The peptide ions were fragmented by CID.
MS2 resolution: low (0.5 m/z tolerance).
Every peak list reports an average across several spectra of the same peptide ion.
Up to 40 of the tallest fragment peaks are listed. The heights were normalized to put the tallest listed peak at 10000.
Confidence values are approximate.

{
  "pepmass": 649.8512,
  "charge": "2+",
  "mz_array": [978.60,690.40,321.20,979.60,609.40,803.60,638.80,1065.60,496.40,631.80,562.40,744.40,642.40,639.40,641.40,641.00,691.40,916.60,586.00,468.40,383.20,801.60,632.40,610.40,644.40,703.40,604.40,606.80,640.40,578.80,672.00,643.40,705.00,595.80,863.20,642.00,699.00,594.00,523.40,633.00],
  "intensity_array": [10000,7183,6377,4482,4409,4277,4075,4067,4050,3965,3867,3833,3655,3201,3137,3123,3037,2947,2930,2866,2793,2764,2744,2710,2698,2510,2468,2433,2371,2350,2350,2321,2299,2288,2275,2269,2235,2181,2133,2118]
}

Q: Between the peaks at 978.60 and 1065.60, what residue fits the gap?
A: The difference is 87.00, which corresponds to serine (S), residue mass 87.03.

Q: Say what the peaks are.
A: 321.20 (y3), 383.20 (b4), 468.40 (a5), 496.40 (b5), 523.40 (y9^2), 562.40 (y5), 609.40 (b6), 641.00 (p-H2O^2), 690.40 (y6), 691.40 (y6 M+1), 803.60 (y7), 916.60 (y8), 978.60 (b9), 979.60 (b9 M+1), 1065.60 (b10)

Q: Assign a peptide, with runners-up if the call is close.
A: Q[-17.0265]AAEILQQLSSK
Certainty: near certain

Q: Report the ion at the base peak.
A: The ion observed at m/z 978.60 is b9. It represents the first 9 residues (QAAEILQQL), charge 1+.

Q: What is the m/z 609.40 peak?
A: The identity of the m/z 609.40 peak is b6: the first 6 residues (QAAEIL), charge 1+.

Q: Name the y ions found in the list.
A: y3, y5, y6, y7, y8 and y9.

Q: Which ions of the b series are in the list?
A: b4, b5, b6, b9 and b10.